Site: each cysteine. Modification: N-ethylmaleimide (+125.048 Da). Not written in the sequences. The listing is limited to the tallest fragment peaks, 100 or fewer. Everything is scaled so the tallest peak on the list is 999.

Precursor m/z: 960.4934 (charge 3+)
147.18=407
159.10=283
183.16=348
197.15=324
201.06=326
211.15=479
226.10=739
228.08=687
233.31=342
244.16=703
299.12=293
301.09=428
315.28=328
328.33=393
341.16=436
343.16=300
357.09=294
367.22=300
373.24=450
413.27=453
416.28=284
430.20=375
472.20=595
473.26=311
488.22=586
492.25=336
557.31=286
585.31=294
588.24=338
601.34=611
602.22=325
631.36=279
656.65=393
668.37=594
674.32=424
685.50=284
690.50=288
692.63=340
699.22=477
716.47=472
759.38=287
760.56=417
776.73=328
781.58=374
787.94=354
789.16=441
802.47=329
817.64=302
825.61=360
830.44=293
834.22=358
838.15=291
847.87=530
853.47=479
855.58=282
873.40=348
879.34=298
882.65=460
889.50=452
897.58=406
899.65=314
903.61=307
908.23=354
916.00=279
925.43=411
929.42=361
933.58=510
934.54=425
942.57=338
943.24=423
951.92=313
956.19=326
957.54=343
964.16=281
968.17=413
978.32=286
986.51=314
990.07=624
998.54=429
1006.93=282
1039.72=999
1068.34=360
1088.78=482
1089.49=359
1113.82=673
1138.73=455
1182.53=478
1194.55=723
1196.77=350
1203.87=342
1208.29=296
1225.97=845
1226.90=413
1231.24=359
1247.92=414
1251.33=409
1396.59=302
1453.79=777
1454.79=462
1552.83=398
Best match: LNSDPQFVLAQNVGTTHDLLDICLK - very high
Modifications: only the fixed ones
Calculated mass: 2878.4535 Da
Bonds covered: 14 of 24
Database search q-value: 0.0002
Organism: Homo sapiens
Interpreted peaks: 1039.72 y18 2+; 1225.97 y21 2+; 1453.79 y12; 1194.55 y9; 228.08 b2; 990.07 y17 2+; 601.34 y4; 488.22 y3; 933.58 y16 2+; 716.47 y5; 1454.79 y12 13C; 147.18 y1; 1552.83 y13; 430.20 b4; 1196.77 b22 2+; 942.57 y7; 1396.59 y11

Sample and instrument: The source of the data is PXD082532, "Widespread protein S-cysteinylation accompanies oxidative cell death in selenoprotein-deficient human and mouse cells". The study covers Homo sapiens and Mus musculus. In situ TCA precipitation, lysis with NEM thiol blocking, acetone re-precipitation, in-gel trypsin digestion; C18 nanoLC 130-min gradient, Orbitrap Fusion Lumos with FAIMS (-40/-55/-70 V), DDA with HCD and ion-trap MS2. The sample: extract: in-gel tryptic digest. Proteins were proteolysed with trypsin. Instrument used: Orbitrap Fusion Lumos. Fragmentation used: HCD. Expect fragment mass errors of up to 0.5 m/z.